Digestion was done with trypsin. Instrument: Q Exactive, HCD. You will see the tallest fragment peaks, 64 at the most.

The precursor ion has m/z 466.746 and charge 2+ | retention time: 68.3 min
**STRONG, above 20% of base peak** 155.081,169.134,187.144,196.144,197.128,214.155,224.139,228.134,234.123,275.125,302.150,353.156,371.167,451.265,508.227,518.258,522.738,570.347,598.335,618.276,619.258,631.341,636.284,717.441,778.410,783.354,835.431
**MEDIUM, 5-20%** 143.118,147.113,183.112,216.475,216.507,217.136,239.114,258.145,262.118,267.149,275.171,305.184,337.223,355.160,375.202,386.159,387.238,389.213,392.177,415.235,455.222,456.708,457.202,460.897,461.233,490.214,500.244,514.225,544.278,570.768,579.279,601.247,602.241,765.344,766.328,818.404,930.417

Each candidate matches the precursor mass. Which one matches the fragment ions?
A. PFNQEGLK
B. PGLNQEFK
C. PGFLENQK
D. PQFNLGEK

Choose C, PGFLENQK.

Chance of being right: 0.99
Identified fragments: y1 147.113, b2 155.081, y2-NH3 258.145, y2 275.171, b3 302.150, a4 387.238, y3 389.213, b4 415.235, y4-H2O 500.244, y4 518.258, b5 544.278, y5 631.341, y6 778.410, y7-NH3 818.404, y7 835.431